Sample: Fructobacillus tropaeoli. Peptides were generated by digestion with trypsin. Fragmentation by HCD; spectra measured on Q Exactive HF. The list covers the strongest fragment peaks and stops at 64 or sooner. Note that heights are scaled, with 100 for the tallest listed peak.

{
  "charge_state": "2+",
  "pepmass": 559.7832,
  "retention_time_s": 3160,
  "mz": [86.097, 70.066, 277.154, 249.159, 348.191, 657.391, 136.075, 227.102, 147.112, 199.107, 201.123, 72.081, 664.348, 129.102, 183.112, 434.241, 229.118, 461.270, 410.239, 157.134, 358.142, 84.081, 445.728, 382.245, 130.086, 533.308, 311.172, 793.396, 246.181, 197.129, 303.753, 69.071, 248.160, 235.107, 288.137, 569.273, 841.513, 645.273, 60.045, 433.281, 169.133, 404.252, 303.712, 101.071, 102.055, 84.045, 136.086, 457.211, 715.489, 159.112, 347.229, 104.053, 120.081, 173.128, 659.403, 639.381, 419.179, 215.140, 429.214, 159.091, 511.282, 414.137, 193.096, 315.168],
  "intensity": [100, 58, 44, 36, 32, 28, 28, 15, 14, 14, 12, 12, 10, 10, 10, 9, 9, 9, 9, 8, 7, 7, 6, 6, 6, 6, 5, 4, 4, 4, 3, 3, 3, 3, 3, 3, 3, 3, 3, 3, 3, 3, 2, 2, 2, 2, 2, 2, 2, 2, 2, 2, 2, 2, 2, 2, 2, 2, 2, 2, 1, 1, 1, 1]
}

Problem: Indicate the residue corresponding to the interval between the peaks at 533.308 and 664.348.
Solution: Here the gap is 131.040, a match for methionine (M) with its residue mass of 131.040.

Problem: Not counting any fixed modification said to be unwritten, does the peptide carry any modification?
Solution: Negative.

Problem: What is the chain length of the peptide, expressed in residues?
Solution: A total of 10 residues.

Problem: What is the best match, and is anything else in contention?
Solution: LDPEMVGMVK
P(correct): 99%

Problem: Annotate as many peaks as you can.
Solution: 86.10 [L/I immonium], 70.07 [P immonium], 227.10 [int(PE)], 147.11 [y1+], 199.11 [int(PE-CO)], 201.12 [a2+], 72.08 [V immonium], 664.35 [y6+], 129.10 [y1-H2O+], 434.24 [y4+], 229.12 [b2+], 358.14 [int(PEM)], 84.08 [K-NH3 immonium], 445.73 [y8++], 130.09 [y1-NH3+], 533.31 [y5+], 793.40 [y7+], 246.18 [y2+], 288.14 [int(MVG)], 645.27 [int(PEMVGM)], 102.06 [E immonium], 84.05 [E-H2O immonium], 457.21 [int(PEMV)], 104.05 [M immonium], 419.18 [int(MVGM)]
Likely also present: IYAIPVGGVTK/2 at m/z 559.34, with 248.16 [y2+], 277.15 [b2+], 347.23 [y3+], 348.19 [b3+], 404.25 [y4+], 461.27 [y5+], 657.39 [b6+], 841.51 [y9+]